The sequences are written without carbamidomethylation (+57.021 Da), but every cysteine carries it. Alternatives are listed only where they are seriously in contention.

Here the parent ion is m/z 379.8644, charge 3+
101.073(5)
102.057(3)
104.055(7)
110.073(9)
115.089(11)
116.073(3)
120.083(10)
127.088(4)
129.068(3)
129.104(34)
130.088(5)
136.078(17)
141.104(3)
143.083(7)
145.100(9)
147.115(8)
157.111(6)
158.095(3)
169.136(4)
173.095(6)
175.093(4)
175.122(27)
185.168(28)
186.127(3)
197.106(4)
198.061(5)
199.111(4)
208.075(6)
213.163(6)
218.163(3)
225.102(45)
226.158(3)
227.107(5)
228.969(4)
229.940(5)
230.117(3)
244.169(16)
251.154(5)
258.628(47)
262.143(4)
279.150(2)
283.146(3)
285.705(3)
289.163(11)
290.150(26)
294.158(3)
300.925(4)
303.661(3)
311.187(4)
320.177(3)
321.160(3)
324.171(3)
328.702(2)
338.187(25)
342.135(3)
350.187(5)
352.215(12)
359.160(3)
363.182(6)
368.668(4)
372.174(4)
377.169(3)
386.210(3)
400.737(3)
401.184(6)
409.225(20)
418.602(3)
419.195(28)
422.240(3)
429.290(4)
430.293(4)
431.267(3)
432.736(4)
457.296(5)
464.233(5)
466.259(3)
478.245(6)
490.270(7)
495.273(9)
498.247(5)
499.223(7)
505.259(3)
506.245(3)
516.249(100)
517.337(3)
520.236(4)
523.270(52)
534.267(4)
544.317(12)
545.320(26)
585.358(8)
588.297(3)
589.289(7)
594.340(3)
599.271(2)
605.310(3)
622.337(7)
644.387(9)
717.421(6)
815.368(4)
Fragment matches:
ion	m/z
immonium E	102.057
immonium H	110.073
y(1)-H2O	157.111
y(1)-NH3	158.095
y(1)	175.122
a(2)	197.106
internal-PE-CO	199.111
b(2)	225.102
internal-PE	227.107
internal-HL	251.154
y(4)^2	258.628
y(2)	290.150
b(3)-H2O	320.177
b(3)	338.187
internal-PED	342.135
y(3)-H2O	401.184
b(4)	409.225
y(3)	419.195
a(5)	495.273
y(4)-NH3	499.223
b(5)-H2O	505.259
b(5)-NH3	506.245
y(4)	516.249
b(5)	523.270
a(6)	594.340
b(6)-NH3	605.310
b(6)	622.337
Interpretation: SHLANVPEDR
How sure: 0.99
Other candidates: none
Elemental formula: C47H76N16O17 | Calculated monoisotopic mass: 1136.5574 Da | Explained intensity: 50% | Backbone bonds with an ion: 8 of 9 | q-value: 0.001 | Protein: DNA mismatch repair protein MutS (mutS, A0A1D2LYB1) | Position in protein: 470-479 | Organism: Brochothrix thermosphacta | Order not shown by the fragments: S1-H2

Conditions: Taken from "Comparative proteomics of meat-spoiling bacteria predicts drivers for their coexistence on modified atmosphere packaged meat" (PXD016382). Sample details: material: bacterial cells; medium: meat simulation medium; time: exponential growth phase. Enzyme used for proteolysis: trypsin. The spectra come from Q Exactive HF-X, and fragmentation was by HCD.